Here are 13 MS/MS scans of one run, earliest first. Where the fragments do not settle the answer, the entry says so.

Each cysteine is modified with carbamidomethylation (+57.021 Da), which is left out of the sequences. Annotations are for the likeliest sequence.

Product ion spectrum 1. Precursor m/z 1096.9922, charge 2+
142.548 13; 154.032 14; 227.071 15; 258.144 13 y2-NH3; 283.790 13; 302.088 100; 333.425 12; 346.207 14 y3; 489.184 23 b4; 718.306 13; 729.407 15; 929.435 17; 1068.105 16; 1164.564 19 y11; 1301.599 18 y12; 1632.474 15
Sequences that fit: {"TEEEVESSHGFNNSGELAQK at M+1": "tentative, 60%"}

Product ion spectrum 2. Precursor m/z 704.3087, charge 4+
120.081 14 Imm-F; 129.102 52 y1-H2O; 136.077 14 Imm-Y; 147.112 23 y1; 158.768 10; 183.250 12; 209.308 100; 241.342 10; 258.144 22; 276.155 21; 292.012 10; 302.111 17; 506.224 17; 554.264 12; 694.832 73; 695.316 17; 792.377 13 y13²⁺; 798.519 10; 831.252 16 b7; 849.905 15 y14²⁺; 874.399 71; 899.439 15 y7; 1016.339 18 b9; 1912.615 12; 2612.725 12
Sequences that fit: {"DTSHDCDANVDSPEKKDPVFYMDK at M+1": "fairly confident, 90%"}
Modifications: only the fixed ones; Molecular formula: C118H177N31O45S2; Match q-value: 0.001

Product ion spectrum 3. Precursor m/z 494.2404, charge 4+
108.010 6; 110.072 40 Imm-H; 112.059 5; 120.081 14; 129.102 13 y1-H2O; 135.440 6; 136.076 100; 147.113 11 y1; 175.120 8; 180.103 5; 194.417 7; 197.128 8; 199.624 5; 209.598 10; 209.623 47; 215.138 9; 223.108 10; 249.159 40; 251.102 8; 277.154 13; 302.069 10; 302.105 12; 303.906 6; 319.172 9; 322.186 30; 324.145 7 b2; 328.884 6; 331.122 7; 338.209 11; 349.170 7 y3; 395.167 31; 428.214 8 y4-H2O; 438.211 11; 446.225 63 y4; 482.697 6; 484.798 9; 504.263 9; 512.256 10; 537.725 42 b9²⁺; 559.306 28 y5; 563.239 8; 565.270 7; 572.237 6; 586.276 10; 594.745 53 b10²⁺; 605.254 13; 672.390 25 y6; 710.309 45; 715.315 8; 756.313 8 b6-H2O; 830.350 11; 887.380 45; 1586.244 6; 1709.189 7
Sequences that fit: {"HWEPHSGDQNIILPSDK at M+1": "leaning, 80%", "HWEPHSGDQN(deam)IILPSDK": "doubtful, 10%"}
Deamidation and a 13C precursor both add about 1 Da.

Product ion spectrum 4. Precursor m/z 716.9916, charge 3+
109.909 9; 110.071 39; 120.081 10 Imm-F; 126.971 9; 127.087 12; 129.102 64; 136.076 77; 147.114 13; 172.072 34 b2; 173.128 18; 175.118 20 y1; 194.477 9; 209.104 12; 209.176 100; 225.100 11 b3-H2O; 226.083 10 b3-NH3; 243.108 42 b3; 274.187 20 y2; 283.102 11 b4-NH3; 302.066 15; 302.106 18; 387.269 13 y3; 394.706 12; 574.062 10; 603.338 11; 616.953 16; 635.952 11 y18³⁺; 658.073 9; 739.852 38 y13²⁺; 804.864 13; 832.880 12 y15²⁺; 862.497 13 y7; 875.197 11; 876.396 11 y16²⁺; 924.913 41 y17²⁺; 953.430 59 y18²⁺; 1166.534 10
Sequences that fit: {"NGAGPSGEGGEEEDGFRDLVR at M+1": "confident, 99%"}
Modifications: none; Molecular formula: C87H134N28O36; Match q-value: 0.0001

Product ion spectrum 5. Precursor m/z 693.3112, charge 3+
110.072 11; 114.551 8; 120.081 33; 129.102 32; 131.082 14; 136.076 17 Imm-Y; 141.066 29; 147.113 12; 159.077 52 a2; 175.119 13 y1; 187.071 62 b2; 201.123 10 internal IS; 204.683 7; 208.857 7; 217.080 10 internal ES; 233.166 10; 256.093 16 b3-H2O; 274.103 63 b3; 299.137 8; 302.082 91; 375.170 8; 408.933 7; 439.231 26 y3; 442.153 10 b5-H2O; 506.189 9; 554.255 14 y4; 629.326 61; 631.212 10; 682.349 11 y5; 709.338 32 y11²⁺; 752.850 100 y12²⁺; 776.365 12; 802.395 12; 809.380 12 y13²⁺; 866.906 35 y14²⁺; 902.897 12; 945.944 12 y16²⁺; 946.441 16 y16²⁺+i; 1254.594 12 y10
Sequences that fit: {"GESADISYESNEIKDYTR at M+1": "fairly confident, 90%"}
Modifications: none; Molecular formula: C87H133N23O36; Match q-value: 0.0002

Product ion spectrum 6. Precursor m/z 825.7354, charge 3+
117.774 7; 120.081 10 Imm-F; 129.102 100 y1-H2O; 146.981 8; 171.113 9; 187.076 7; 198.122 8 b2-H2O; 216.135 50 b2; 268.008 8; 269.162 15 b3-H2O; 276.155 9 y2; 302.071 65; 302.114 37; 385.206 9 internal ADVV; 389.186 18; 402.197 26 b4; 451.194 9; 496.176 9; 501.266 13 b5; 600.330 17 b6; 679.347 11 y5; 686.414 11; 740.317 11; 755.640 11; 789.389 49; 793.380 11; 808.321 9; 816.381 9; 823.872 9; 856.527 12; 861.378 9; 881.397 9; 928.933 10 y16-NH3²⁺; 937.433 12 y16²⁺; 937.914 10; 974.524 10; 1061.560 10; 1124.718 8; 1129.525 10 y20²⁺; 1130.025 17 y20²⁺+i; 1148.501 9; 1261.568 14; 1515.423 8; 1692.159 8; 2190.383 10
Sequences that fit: {"SKADVVIDNN(deam)GSLDDLHQQFEK at M+2": "leaning, 70%", "SKADVVIDN(deam)NGSLDDLHQQFEK at M+2": "doubtful, 15%"}

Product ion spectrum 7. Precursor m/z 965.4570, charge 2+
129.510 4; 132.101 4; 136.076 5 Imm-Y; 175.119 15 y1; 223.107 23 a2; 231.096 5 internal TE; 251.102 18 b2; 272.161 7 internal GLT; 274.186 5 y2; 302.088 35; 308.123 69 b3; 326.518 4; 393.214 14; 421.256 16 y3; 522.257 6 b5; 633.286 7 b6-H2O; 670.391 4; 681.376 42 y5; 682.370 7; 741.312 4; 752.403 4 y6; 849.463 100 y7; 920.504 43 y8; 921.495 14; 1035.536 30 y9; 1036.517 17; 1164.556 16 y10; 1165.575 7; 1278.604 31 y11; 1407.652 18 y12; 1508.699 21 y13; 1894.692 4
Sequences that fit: {"SYGLTENEDAPAPYFVR at M+1": "confident, 99%"}
Modifications: none; Molecular formula: C87H125N21O29; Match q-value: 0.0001

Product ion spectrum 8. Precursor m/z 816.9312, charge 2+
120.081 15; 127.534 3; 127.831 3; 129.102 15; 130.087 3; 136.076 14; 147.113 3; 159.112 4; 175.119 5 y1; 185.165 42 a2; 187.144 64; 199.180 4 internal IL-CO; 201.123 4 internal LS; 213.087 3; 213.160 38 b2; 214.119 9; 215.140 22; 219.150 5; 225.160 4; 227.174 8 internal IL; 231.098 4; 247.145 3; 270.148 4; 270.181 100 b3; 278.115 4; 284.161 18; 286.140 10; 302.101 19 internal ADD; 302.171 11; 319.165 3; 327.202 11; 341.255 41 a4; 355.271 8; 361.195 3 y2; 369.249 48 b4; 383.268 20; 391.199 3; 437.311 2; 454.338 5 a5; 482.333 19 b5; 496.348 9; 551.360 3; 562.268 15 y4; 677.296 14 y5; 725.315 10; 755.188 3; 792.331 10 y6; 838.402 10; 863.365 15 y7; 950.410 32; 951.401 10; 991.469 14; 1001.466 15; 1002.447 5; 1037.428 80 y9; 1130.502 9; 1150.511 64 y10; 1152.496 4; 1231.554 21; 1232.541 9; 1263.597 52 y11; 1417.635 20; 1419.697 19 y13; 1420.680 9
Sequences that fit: {"VIGVILSSADDSNWR at M+1": "fairly confident, 90%"}
Modifications: none; Molecular formula: C71H114N20O24; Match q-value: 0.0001

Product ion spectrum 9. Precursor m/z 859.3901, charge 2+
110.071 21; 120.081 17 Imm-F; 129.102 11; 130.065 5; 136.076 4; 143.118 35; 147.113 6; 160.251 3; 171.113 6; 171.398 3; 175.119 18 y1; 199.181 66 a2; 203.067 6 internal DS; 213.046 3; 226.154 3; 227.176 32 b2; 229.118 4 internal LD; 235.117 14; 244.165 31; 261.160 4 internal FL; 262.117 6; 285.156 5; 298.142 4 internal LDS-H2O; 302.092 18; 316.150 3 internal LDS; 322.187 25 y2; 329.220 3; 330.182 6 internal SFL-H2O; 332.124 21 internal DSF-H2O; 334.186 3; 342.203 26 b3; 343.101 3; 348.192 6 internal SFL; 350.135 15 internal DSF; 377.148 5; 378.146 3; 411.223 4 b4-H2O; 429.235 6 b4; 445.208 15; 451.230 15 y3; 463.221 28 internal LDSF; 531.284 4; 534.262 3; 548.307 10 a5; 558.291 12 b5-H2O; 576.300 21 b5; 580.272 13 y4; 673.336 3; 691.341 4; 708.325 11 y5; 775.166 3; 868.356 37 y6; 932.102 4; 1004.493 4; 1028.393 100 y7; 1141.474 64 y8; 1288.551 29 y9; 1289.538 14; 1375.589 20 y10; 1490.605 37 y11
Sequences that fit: {"LLDSFLCCQEEFR at M+1": "confident, 99%"}
Modifications: only the fixed ones; Molecular formula: C74H113N19O24S2; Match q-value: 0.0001

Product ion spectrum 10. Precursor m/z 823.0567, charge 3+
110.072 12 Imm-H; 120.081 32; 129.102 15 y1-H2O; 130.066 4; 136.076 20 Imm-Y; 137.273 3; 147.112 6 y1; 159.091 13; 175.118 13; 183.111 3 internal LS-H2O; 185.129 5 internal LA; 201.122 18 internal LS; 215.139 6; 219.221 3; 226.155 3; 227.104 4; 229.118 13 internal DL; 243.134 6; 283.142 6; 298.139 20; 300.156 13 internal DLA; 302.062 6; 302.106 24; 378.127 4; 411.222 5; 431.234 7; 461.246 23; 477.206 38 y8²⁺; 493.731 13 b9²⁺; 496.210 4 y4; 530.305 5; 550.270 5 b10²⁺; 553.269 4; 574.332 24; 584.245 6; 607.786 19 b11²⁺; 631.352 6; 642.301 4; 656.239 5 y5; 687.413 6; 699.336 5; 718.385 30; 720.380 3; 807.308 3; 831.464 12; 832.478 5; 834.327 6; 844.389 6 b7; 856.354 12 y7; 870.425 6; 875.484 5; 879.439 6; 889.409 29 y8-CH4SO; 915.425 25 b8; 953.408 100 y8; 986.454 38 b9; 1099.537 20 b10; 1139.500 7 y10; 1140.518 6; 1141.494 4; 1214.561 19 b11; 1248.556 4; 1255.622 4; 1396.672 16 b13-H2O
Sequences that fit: {"YLSHDDLAALDLSVPSLCSM(ox)DK at M+1": "confident, 99%"}
Modifications: oxidation on M20; Molecular formula: C105H168N26O38S2; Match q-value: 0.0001

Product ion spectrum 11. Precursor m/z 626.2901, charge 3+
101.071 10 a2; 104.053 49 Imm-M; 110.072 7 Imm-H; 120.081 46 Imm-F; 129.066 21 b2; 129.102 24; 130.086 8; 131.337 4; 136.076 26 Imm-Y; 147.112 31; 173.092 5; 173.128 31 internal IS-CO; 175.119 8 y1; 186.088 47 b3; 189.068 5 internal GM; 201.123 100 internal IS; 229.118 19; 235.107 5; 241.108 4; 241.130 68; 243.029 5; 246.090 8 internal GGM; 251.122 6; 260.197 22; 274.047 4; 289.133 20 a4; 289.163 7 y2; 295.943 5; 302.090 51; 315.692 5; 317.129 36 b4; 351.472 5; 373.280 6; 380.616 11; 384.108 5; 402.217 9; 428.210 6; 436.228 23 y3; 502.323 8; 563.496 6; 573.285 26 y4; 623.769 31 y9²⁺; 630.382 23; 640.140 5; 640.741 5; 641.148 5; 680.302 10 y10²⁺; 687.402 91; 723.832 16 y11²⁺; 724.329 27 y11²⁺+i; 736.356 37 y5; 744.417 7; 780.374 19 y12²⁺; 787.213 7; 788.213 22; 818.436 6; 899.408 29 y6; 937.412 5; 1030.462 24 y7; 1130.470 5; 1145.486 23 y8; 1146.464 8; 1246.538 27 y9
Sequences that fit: {"AGGMISLTDMYYHFNR at M+1": "confident, 99%"}
Modifications: none; Molecular formula: C83H122N22O24S2; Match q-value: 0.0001

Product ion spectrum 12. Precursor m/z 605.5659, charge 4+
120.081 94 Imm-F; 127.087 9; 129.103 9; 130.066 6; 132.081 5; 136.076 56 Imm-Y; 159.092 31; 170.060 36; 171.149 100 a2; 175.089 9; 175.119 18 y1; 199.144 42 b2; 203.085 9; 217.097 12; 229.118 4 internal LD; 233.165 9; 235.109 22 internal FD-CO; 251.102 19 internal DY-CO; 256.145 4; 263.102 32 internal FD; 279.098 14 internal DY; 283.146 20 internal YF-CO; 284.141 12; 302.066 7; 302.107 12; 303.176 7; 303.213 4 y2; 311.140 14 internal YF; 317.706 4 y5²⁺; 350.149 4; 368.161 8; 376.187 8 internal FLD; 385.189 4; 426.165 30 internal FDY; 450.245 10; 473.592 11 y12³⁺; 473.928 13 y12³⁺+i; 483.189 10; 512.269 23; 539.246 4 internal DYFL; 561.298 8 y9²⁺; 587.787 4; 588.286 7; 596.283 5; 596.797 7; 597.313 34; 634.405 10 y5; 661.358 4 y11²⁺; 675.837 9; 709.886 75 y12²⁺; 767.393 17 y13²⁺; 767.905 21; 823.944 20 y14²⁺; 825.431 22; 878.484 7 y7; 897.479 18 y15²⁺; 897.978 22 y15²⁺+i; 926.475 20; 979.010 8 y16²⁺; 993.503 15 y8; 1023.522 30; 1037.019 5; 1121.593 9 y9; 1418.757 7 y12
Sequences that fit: {"VVFDYFLDPSLKDDEAFIKR at M+2": "confident, 99%"}
Modifications: none; Molecular formula: C114H169N25O33; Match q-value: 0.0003

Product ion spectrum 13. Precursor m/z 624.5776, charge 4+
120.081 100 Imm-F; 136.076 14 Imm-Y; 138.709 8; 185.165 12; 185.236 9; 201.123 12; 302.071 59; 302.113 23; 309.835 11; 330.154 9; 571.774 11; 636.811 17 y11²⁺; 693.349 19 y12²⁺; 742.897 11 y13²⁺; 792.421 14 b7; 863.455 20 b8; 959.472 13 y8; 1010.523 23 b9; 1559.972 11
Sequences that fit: {"LEVHEIAAFVLNQAGHYEAINR at M+1": "fairly confident, 90%"}
Modifications: none; Molecular formula: C112H172N32O33; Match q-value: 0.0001

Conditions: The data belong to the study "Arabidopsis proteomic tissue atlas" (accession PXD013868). Sample species: Arabidopsis thaliana. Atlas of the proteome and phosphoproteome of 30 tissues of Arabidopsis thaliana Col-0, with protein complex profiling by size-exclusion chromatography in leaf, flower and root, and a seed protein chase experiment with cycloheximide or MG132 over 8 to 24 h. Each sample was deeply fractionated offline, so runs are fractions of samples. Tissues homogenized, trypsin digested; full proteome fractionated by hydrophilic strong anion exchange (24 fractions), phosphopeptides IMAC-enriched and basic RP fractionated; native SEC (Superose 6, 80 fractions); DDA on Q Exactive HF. Recorded for this sample: strain: Columbia-0; genotype: wild type. Protease: trypsin. MS/MS on Q Exactive HF, fragmentation by HCD.